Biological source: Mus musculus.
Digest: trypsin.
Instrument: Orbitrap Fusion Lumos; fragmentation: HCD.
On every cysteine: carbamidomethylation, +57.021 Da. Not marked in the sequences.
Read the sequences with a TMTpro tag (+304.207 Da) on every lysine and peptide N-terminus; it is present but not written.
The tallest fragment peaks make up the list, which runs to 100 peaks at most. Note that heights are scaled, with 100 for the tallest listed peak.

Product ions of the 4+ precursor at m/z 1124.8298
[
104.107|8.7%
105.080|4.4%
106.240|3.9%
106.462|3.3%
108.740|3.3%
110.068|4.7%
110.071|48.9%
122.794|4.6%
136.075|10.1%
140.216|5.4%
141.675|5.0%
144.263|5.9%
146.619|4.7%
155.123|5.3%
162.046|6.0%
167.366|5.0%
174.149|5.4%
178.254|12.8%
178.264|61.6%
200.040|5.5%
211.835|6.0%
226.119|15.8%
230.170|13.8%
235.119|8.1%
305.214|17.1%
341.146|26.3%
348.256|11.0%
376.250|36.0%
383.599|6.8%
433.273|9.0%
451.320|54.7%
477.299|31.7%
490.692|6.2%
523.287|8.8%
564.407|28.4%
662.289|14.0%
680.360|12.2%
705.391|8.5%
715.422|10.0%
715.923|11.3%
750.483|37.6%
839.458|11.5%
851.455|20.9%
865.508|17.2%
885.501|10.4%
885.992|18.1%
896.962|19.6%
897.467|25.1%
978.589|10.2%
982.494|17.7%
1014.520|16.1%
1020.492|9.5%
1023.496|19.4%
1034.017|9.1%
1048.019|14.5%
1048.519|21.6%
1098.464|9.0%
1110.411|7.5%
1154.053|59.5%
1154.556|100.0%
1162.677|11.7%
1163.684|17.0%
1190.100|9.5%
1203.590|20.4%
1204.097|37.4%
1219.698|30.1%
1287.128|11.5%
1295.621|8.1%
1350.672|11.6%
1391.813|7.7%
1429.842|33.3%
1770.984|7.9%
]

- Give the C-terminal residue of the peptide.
  It is lysine (K).

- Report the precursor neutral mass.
  4495.290 Da, found by subtracting 1.00728 from the m/z and multiplying the difference by 4.

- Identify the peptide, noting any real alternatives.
  ATPYNYPVPVRDDGNMPDVPSHPQDPLGPSLDWLK, probability 99%

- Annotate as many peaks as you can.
  110.071 = immonium H, 136.075 = immonium Y, 226.119 = internal-PQ, 235.119 = internal-HP, 305.214 = whole tag, 341.146 = internal-PQD, 348.256 = a1, 376.250 = b1, 451.320 = y1, 477.299 = b2, 564.407 = y2, 662.289 = internal-PSHPQD, 715.422 = y10++, 715.923 = y10++ 13C, 750.483 = y3, 851.455 = b5, 865.508 = y4, 896.962 = b13++, 897.467 = b13++ 13C, 978.589 = y5, 982.494 = b15++, 1014.520 = b6, 1048.019 = b16++, 1048.519 = b16++ 13C, 1154.053 = b18++, 1154.556 = b18++ 13C, 1162.677 = y7, 1203.590 = b19++, 1204.097 = b19++ 13C, 1219.698 = y8, 1287.128 = b21-NH3++, 1295.621 = b21++, 1429.842 = y10

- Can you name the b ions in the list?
  b1, b2, b5, b6, b13, b15, b16, b18, b19 and b21.